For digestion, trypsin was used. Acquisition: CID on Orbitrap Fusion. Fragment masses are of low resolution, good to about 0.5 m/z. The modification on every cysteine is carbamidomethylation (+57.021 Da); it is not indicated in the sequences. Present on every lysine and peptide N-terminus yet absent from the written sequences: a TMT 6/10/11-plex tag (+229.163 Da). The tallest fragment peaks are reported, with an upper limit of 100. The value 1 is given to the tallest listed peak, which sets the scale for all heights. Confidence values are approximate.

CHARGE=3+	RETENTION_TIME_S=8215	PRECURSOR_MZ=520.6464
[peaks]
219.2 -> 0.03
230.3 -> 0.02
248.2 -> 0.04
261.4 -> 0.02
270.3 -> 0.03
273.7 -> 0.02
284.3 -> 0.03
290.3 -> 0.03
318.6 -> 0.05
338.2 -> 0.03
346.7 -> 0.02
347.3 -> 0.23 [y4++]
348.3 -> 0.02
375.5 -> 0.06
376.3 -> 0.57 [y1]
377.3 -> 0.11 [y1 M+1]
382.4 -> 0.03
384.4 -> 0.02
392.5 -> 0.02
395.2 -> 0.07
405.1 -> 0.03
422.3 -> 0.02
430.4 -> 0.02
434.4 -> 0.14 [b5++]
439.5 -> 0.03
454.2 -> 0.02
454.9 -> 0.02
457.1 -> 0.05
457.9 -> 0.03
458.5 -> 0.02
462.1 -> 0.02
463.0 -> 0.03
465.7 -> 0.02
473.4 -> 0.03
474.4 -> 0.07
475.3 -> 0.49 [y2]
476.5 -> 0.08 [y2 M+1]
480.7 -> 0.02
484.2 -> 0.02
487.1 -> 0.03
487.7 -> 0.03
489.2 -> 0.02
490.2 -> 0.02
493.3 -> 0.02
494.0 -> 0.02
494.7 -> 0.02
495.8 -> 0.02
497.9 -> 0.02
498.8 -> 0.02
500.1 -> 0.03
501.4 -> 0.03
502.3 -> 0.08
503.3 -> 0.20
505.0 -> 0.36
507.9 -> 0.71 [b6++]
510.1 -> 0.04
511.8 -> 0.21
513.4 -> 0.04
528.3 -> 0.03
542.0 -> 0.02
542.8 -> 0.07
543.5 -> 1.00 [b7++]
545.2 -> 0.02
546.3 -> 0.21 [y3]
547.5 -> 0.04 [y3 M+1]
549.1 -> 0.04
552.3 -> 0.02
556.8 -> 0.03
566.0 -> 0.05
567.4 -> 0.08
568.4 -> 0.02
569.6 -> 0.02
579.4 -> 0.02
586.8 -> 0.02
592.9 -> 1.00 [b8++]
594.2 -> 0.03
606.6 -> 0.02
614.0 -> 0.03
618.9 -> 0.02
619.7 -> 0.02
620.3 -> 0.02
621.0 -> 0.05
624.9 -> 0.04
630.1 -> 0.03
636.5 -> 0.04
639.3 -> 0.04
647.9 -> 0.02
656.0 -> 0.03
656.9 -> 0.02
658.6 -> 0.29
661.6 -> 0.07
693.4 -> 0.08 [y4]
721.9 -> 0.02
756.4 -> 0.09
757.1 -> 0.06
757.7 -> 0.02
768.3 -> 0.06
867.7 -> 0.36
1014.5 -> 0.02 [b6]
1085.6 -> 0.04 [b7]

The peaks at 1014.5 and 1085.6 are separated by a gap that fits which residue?
The observed gap, 71.1, agrees with the residue mass of alanine (A), 71.0.

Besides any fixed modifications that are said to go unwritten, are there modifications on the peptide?
No, nothing to report.

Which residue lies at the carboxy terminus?
That is lysine (K).

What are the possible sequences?
YLDFVFAVK - 0.99

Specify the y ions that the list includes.
y1, y2, y3 and y4.

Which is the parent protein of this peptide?
Lysosome-associated membrane glycoprotein 2 (LAMP2, P13473), residues 281 to 289.

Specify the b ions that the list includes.
b5, b6, b7 and b8.

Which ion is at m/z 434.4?
The annotation at m/z 434.4 is b5++, which stands for the first 5 residues (YLDFV), charge 2+.